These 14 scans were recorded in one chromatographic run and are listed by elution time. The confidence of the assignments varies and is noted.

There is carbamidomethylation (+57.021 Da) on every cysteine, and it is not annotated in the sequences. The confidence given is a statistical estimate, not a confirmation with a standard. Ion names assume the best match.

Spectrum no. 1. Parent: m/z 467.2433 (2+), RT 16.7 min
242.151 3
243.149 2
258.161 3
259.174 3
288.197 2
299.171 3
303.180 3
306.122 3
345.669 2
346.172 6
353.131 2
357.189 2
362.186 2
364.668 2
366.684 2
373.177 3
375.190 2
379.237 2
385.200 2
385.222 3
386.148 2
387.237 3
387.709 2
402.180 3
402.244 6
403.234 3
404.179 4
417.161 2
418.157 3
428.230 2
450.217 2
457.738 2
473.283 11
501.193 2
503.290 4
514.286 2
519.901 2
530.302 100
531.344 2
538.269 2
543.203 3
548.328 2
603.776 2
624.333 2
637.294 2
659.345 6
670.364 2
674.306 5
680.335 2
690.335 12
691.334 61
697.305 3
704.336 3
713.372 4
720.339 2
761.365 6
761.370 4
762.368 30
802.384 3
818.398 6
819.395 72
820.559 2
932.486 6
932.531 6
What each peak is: no assignments
Sequence: unknown
Measured neutral mass: 932.472 Da
Part of the spectrum fits: LGACGAQVR/2 at m/z 466.24, with b3+ 242.151, b4+ 402.180, y3+ 402.244, y4+ 473.283, y5+ 530.302, y6+ 690.335, y7+ 761.370, y8+ 818.398

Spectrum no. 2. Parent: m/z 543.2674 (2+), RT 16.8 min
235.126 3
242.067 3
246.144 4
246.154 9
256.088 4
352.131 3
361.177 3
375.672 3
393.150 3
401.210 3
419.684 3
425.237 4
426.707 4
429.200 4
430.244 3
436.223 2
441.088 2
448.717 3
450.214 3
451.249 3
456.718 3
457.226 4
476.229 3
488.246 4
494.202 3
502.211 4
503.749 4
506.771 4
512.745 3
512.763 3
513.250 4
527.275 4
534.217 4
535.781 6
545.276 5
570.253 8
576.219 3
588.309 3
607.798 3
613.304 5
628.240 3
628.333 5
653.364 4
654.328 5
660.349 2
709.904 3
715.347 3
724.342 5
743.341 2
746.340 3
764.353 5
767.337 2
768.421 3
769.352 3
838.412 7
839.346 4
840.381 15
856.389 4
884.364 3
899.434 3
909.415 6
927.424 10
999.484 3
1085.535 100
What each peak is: no assignments
Sequence: no peptide assigned
Measured neutral mass: 1084.520 Da

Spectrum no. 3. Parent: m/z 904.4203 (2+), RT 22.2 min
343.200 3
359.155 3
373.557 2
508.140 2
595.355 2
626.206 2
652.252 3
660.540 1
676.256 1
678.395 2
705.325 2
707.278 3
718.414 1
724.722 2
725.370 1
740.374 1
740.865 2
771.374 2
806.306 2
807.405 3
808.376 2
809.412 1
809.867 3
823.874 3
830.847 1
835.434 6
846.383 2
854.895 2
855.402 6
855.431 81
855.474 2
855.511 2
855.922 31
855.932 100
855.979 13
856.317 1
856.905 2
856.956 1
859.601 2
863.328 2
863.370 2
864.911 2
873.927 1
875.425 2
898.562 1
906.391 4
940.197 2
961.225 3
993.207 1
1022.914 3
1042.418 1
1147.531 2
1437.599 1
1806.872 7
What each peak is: no assignments
Sequence: none found
Measured neutral mass: 1806.826 Da

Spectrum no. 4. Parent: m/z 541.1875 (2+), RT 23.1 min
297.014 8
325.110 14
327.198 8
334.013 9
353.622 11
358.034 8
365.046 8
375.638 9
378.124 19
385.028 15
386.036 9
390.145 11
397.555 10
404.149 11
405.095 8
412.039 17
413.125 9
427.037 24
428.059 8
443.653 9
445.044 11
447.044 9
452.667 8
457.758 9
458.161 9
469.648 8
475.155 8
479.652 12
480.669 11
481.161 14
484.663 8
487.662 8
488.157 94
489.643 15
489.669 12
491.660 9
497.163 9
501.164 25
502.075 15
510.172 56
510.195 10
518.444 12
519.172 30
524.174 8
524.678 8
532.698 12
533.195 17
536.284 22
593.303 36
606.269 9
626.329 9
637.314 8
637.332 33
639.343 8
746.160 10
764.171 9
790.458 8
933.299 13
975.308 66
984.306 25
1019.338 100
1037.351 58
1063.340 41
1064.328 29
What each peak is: no assignments
Sequence: no peptide assigned
Measured neutral mass: 1080.360 Da

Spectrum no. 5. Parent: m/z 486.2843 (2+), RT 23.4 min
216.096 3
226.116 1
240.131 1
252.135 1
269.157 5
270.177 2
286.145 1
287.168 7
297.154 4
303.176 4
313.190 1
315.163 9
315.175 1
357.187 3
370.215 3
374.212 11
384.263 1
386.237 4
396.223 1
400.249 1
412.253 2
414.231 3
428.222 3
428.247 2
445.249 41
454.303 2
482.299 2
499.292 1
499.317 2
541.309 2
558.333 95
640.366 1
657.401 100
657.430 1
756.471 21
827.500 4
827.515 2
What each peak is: no assignments
Sequence: unidentified
Measured neutral mass: 970.554 Da

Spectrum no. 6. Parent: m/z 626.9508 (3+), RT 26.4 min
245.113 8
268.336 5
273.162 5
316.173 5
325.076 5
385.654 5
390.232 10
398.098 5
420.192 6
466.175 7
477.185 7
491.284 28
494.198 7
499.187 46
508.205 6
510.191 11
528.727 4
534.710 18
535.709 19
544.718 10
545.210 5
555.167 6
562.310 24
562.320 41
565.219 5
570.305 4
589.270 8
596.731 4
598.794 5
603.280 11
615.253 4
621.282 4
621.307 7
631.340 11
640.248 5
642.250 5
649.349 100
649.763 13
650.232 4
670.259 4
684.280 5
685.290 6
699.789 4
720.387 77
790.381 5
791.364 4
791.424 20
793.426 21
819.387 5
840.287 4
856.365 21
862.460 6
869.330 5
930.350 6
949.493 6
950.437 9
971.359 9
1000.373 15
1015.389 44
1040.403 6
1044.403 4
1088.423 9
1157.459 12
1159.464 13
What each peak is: no assignments
Sequence: unidentified
Measured neutral mass: 1877.831 Da

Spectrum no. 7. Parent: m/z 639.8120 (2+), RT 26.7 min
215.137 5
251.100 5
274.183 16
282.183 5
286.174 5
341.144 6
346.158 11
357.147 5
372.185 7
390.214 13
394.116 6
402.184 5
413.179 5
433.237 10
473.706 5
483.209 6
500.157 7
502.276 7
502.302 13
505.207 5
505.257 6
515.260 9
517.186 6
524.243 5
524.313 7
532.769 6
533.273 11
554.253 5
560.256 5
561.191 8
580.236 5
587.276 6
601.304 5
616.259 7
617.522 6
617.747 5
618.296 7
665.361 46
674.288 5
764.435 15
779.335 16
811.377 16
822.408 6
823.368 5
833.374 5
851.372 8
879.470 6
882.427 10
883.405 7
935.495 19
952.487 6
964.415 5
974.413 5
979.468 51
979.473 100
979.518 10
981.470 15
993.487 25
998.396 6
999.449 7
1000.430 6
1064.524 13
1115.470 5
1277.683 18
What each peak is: no assignments
Sequence: unassigned
Measured neutral mass: 1277.609 Da

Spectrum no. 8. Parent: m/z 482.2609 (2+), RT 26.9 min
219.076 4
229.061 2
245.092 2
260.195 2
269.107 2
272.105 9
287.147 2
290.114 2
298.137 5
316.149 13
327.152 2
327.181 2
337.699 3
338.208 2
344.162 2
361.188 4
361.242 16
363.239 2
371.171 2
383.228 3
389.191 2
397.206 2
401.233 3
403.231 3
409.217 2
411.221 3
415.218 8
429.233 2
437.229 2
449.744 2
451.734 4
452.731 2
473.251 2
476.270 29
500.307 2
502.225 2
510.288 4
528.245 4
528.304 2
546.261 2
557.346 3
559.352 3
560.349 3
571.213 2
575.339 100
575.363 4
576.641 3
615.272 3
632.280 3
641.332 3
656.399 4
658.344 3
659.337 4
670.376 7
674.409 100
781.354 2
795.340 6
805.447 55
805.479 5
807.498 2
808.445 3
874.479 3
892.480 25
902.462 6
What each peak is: no assignments
Sequence: no reliable match
Measured neutral mass: 962.507 Da

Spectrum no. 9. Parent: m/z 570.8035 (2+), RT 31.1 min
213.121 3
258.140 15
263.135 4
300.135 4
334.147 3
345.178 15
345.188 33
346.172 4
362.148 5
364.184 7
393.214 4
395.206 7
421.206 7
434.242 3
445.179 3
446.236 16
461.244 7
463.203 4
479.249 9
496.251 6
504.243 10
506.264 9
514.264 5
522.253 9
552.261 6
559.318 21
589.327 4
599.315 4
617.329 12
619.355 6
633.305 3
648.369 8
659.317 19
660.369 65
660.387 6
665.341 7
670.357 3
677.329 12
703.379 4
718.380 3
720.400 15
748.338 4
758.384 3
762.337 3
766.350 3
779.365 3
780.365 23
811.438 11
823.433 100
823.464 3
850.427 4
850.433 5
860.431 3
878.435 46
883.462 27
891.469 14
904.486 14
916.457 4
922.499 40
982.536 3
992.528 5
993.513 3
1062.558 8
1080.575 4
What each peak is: no assignments
Sequence: not identified
Measured neutral mass: 1139.592 Da

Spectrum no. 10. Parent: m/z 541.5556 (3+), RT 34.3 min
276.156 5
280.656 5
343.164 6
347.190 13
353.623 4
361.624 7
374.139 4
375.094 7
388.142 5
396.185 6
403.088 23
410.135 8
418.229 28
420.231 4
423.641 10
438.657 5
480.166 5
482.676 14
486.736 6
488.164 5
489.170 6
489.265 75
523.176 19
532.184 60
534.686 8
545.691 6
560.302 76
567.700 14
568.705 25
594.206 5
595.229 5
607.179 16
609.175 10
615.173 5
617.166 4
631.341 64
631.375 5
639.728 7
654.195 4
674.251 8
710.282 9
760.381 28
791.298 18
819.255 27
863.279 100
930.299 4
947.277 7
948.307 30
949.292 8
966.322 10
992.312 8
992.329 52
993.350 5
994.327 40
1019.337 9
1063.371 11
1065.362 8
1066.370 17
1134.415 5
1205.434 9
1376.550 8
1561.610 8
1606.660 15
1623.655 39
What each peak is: no assignments
Sequence: no reliable match
Measured neutral mass: 1621.645 Da

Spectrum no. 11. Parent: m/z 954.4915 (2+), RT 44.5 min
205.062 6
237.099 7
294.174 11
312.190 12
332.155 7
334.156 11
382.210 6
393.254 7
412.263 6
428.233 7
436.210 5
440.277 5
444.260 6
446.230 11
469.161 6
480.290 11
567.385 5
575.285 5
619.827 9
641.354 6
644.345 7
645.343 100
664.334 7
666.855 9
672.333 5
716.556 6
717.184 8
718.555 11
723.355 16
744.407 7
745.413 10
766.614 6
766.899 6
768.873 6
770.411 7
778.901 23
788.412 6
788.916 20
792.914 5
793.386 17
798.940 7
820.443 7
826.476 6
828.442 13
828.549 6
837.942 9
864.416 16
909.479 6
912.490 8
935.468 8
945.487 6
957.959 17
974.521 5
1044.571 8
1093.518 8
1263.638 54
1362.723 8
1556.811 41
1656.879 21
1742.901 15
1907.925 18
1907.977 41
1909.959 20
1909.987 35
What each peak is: no assignments
Sequence: no confident match
Measured neutral mass: 1906.968 Da

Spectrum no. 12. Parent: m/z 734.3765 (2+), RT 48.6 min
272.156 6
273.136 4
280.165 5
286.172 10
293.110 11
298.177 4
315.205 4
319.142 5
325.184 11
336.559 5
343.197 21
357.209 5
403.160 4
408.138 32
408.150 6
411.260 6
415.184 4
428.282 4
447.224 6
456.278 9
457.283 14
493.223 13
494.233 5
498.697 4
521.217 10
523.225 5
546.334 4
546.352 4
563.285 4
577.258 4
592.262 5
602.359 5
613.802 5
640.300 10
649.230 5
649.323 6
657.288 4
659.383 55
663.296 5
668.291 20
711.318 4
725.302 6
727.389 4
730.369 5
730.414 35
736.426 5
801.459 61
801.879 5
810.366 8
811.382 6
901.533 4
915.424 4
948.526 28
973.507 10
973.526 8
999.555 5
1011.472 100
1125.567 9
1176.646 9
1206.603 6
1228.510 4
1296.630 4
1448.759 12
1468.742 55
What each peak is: no assignments
Sequence: no reliable match
Measured neutral mass: 1466.738 Da

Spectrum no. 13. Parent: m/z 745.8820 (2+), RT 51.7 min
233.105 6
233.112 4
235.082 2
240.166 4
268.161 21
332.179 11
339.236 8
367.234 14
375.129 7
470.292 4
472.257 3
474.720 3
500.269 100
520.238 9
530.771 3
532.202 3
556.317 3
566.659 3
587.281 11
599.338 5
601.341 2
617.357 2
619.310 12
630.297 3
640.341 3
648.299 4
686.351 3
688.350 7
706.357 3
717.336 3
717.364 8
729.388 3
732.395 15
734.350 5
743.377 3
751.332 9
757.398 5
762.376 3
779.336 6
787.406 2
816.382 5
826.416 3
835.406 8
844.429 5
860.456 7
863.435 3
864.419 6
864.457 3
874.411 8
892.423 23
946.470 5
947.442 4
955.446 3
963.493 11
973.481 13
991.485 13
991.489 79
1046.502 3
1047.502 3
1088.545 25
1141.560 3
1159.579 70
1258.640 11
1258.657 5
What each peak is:
268.161 b3-H2O+
367.234 b4-H2O+
500.269 b5+
599.338 b6+
630.297 y5-H2O+
648.299 y5+
779.336 y6+
874.411 y7-H2O+
892.423 y7+
973.481 y8-H2O+
991.489 y8+
Sequence: IATVDVLMWTEGR (confidence 50%); alternatively anything else (confidence 50%)
Measured neutral mass: 1489.749 Da

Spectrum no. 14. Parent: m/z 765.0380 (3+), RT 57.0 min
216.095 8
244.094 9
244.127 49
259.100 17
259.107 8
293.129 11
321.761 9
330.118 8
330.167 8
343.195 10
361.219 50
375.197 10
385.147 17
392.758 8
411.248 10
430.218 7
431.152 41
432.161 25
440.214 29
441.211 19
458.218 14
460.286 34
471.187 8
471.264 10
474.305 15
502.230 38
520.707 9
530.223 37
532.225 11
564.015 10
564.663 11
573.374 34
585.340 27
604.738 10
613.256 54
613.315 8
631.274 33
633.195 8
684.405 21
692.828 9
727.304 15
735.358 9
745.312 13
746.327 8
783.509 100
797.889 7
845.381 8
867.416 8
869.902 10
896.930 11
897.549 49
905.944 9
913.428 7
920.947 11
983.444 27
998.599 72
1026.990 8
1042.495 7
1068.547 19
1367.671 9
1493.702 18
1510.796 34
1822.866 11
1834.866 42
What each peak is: no assignments
Sequence: unassigned
Measured neutral mass: 2292.092 Da

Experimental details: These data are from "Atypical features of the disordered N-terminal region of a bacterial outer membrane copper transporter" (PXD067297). Sample species: Caulobacter vibrioides NA1000. Periplasmic/OM extraction with Zwittergent, FASP digestion with trypsin or trypsin/Glu-C, nanoElute C18 column, timsTOF Pro PASEF, Mascot search. The sample: strain: NA1000; medium: PYE. Digestion was done with trypsin. MS instrument: timsTOF Pro.